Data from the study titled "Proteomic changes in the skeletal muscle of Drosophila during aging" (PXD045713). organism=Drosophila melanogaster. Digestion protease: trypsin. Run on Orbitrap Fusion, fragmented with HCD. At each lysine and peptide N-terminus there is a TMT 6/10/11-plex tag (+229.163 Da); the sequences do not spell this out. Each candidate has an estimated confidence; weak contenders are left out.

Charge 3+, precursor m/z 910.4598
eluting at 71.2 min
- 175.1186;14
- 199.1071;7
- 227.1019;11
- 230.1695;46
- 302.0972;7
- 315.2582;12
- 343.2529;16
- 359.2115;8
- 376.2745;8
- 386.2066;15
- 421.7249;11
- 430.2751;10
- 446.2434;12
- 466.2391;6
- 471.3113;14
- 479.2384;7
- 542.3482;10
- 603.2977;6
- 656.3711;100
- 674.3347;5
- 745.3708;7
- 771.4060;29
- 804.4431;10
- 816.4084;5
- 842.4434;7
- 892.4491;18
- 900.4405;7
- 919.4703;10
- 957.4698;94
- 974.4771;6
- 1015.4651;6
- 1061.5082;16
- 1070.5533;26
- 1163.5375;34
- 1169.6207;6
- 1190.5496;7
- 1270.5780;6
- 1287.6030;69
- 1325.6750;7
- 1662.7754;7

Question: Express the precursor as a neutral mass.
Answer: Result 2728.358 Da; calc: (m/z − 1.00728) × 3.

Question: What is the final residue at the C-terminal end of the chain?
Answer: R (arginine).

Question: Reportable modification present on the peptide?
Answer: No modification to report.

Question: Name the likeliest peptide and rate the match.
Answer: ESPLDADLVSSVPESGTAAAHGYAR (99%)

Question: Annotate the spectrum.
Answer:
mz,ion
175.1186,y1
199.1071,internal-PE-CO
227.1019,internal-PE
230.1695,cleaved tag
302.0972,internal-DAD
359.2115,b1
446.2434,b2
466.2391,y4
603.2977,y5
674.3347,y6
745.3708,y7
771.4060,b5
816.4084,y8
842.4434,b6
957.4698,b7
974.4771,y10
1061.5082,y11
1070.5533,b8
1169.6207,b9
1190.5496,y12
1270.5780,y13-NH3
1287.6030,y13
1325.6750,b11-H2O